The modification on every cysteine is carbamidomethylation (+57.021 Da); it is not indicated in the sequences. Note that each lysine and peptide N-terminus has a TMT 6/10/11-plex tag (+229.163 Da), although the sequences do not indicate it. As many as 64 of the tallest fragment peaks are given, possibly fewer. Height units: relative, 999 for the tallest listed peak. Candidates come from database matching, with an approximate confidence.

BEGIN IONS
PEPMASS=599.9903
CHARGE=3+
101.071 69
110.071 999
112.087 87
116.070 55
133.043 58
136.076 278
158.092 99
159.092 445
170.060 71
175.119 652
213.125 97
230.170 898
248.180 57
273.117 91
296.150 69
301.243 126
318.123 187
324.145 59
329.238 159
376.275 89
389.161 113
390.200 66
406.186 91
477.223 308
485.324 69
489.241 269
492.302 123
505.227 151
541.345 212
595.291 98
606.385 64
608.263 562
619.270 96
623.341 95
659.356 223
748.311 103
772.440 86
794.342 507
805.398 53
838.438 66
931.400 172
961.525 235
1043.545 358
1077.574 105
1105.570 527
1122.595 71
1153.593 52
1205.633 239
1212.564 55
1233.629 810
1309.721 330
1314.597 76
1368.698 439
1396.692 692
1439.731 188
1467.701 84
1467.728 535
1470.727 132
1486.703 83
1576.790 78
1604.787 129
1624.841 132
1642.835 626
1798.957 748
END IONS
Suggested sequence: VYMVDKDQADR
Confidence: confident
PTMs: only the fixed ones | Precursor mass error: -0.3 ppm | Intensity explained: 24% | Bonds covered: 6 of 10 | Source protein: Ephrin-B2 (EFNB2, P52799) | Residues: 78-88 | Species: Homo sapiens | Measured neutral mass: 1796.949 Da
Annotated peaks: 101.07 is Imm-Q, 112.09 is Imm-R-NH3, 136.08 is Imm-Y, 158.09 is y_1-NH3, 175.12 is y_1, 230.17 is whole tag, 273.12 is y_2-NH3, 301.24 is a_1, 329.24 is b_1, 489.24 is y_4, 492.30 is b_2, 623.34 is b_3, 961.53 is y_6, 1309.72 is b_7

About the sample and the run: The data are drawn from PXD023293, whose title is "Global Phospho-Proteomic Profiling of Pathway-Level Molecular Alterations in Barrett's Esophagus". Source organism: Homo sapiens. Experimental condition: material: esophageal biopsy; multiplexed: Barrett's esophagus, paired adjacent normal and non-Barrett's control biopsies. The peptides result from digestion with trypsin. The mass spectrometer was Q Exactive HF-X. Where isotope peaks gave a fragment's charge, it was converted to its singly charged m/z.